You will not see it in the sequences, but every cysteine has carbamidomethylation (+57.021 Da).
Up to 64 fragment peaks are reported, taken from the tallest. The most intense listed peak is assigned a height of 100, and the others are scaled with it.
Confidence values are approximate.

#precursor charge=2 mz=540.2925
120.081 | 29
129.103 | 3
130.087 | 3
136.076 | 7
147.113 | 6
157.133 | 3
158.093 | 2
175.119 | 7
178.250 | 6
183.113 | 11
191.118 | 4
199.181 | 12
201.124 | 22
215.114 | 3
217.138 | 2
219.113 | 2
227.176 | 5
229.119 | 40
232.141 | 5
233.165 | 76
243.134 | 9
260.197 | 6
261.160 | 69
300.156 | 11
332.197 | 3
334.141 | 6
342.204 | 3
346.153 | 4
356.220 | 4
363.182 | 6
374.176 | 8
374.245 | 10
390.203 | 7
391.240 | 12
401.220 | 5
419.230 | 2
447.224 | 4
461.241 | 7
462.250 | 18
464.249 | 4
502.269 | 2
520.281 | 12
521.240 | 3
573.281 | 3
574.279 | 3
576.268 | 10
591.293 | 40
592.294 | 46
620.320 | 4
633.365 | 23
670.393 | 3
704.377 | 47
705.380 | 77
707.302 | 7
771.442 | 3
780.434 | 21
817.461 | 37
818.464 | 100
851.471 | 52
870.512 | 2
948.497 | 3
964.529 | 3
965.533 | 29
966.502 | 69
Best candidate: IDAFLEMIK 99%
Chemical formula: C50H82N10O14S
Monoisotopic mass: 1078.5733 Da
Precursor error: -2.6 ppm
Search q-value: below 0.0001
Order not shown by the fragments: none
Fragment assignments: y8+ (966.502); y7+ (851.471); b2+ (229.119); immonium F (120.081); y5+ (633.365); a2+ (201.124); y6+ (780.434); y4+ (520.281); y3+ (391.240); b3+ (300.156); internal LEM (374.176); internal AFLE (461.241); internal FLE (390.203); y1+ (147.113); y2+ (260.197); internal DAF (334.141); b4+ (447.224); internal AFL (332.197); y1-NH3+ (130.087); y1-H2O+ (129.103); y4-H2O+ (502.269); a4+ (419.230)
Probably mixed in: IFIIEVMGR, 2+, precursor 539.31. Ions: y1+ (175.119); y2+ (232.141); b2+ (261.160); y3+ (363.182); b3+ (374.245); y4+ (462.250); y5+ (591.293); y6+ (704.377); y7+ (817.461); y8+ (964.529)

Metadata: Organism: Moorella thermoacetica ATCC 39073. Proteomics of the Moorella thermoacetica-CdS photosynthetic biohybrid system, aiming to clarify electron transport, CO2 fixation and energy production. Experimental condition: strain: ATCC 39073. Enzyme used for proteolysis: trypsin. The instrument was Orbitrap Fusion Lumos, and the fragmentation method was HCD.